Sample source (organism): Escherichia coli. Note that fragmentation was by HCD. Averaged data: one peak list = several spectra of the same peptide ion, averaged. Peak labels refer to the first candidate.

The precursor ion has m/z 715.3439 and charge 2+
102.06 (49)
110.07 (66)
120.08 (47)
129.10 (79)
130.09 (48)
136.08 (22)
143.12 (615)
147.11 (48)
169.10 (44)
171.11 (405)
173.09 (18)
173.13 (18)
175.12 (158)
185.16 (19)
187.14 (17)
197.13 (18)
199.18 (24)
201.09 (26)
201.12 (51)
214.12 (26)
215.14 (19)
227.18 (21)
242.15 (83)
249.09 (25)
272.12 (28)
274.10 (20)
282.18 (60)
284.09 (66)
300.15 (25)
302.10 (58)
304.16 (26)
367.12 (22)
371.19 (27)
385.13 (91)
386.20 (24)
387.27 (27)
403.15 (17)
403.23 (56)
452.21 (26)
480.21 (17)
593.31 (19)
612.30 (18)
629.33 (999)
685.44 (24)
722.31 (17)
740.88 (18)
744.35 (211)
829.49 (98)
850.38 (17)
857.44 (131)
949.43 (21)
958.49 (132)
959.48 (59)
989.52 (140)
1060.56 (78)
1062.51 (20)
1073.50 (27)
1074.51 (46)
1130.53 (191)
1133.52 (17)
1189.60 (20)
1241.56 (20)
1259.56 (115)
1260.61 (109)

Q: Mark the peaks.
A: 175.12 -> y1; 304.16 -> y2; 403.23 -> y3; 629.33 -> y5; 744.35 -> y6; 857.44 -> y7; 958.49 -> y8; 1073.50 -> y9; 1130.53 -> y10; 1259.56 -> y11; 171.11 -> b2; 300.15 -> b3; 386.20 -> y3-NH3; 612.30 -> y5-NH3; 1241.56 -> y11-H2O; 143.12 -> a2; 187.14 -> TL-CO internal; 197.13 -> TL-H2O internal; 215.14 -> TL internal; 274.10 -> GDT internal; 284.09 -> EGD-H2O internal; 302.10 -> EGD internal; 403.15 -> EGDT internal; 102.06 -> immonium E; 959.48 -> y8 13C

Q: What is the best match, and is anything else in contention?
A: AVEGDTLDPEVER, probability 99%